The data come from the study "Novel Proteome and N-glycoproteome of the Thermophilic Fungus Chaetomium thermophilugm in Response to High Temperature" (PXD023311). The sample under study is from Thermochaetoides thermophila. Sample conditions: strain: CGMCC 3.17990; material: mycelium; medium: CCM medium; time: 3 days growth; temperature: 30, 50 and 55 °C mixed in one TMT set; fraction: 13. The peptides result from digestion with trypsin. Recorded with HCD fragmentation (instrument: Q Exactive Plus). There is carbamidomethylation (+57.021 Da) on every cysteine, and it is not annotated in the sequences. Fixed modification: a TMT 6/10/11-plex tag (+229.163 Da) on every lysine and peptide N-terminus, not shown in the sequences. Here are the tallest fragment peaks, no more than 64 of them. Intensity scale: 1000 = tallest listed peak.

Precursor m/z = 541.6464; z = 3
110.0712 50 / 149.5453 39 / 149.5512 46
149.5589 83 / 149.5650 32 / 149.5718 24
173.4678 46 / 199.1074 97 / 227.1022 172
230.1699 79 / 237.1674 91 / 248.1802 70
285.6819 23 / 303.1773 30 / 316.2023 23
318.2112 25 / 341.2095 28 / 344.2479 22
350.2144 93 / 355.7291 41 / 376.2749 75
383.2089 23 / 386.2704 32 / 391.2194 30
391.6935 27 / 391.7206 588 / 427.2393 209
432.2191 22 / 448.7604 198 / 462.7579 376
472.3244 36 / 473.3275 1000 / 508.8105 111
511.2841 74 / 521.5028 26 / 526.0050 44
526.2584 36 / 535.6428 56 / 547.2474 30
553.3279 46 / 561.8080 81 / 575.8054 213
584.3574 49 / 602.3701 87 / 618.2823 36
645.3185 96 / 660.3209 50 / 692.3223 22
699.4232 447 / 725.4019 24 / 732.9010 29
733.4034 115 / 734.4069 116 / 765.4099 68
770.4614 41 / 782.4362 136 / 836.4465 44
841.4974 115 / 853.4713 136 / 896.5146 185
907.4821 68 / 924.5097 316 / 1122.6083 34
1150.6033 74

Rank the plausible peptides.
RPSPDAAPEPK [firm, 99%]

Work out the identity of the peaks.
y2 473.3275, b5^2+ 391.7206, y4 699.4232, b7^2+ 462.7579, b7 924.5097, b9^2+ 575.8054, b6^2+ 427.2393, a7 896.5146, internal PE 227.1022, b6 853.4713, b5 782.4362, y6 841.4974, internal PE-CO 199.1074, y4^2+ 350.2144, y2^2+ 237.1674, y3 602.3701, y9-H2O^2+ 561.8080, intact tag 230.1699, y1 376.2749, b9 1150.6033, b8^2+ 511.2841, b5-NH3 765.4099, b7-NH3 907.4821, parent-H2O^3+ 535.6428, y3-H2O 584.3574, b3-NH3 553.3279, b6-NH3 836.4465, y5 770.4614, a9 1122.6083, b1 386.2704, y4-H2O^2+ 341.2095, b5-NH3^2+ 383.2089, b3^2+ 285.6819

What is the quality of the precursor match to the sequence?
The theoretical m/z is 541.6471, which gives an error of -1.2 ppm.

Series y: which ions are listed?
y1, y2, y3, y4, y5 and y6.

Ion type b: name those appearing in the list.
b1, b3, b5, b6, b7, b8 and b9.

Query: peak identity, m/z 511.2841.
m/z 511.2841 is due to b8^2+, that is, the first 8 residues (RPSPDAAP), charge 2+.